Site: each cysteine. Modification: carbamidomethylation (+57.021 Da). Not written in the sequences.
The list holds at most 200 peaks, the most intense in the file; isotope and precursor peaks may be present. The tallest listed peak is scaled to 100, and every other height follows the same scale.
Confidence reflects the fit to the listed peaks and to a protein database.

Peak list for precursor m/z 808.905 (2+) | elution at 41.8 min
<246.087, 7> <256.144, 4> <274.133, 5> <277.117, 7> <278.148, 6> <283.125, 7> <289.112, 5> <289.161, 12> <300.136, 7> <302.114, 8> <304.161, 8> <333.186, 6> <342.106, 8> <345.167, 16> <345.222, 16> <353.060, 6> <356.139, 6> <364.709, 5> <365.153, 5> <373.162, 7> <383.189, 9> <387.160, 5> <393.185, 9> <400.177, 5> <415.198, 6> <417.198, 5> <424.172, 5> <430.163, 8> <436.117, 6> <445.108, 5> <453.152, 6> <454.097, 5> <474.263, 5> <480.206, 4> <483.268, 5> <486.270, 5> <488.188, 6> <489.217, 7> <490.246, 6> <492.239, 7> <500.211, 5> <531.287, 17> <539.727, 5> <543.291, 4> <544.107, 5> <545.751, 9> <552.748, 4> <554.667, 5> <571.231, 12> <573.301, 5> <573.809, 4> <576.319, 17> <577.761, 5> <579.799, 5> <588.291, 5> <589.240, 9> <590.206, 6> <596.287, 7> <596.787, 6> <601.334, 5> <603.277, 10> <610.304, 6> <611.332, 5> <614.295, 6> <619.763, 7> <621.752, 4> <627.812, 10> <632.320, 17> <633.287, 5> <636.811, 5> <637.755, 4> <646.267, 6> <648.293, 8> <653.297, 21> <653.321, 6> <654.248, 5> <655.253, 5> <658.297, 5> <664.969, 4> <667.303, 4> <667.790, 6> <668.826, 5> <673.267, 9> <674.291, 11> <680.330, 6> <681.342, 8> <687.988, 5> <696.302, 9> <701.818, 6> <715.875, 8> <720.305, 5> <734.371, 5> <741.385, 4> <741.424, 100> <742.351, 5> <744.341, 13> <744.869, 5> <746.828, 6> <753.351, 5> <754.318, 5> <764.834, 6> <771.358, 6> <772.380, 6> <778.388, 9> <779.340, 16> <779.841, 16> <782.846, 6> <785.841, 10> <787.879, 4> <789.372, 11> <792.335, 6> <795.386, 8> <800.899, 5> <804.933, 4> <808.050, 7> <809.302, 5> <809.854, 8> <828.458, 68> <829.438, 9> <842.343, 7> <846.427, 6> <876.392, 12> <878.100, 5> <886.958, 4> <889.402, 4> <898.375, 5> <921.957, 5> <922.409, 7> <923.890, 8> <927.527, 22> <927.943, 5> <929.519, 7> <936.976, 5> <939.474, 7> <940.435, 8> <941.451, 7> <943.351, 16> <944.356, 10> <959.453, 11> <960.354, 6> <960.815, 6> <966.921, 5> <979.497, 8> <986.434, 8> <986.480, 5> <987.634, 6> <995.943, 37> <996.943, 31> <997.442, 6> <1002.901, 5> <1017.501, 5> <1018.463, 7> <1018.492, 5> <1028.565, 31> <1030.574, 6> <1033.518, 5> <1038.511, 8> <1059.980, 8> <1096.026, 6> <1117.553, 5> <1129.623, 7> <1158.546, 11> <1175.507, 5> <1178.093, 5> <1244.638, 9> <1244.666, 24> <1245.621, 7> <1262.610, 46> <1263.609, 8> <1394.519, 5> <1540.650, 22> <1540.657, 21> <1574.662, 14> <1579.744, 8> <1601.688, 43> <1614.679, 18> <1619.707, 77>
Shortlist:
#1 WWDTTVSPILEGGR, 0.99
PTMs: none
Formula: C74H109N19O22
Monoisotopic mass: 1615.7995 Da
Intensity explained: 21%
Cleavages seen: 9 of 13
Source protein: histidine kinase (CCNA_02637, A0A0H3CB45)
Protein's organism: Caulobacter vibrioides
Observed mass: 1615.795 Da
Peak identities:
* 289.161 = y_3
* 345.167 = a_2
* 373.162 = b_2
* 417.198 = internal-DTTV
* 488.188 = b_3
* 531.287 = y_5
* 571.231 = b_4-H2O
* 589.240 = b_4
* 715.875 = y_13(2+)
* 741.424 = y_7
* 771.358 = b_6-H2O
* 789.372 = b_6
* 828.458 = y_8
* 876.392 = b_7
* 927.527 = y_9
* 1028.565 = y_10
* 1129.623 = y_11
* 1244.638 = y_12

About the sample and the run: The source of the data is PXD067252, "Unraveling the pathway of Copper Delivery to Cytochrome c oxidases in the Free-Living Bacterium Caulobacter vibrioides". This sample is of Caulobacter vibrioides NA1000 origin. The digestion used trypsin. Recorded on timsTOF Pro.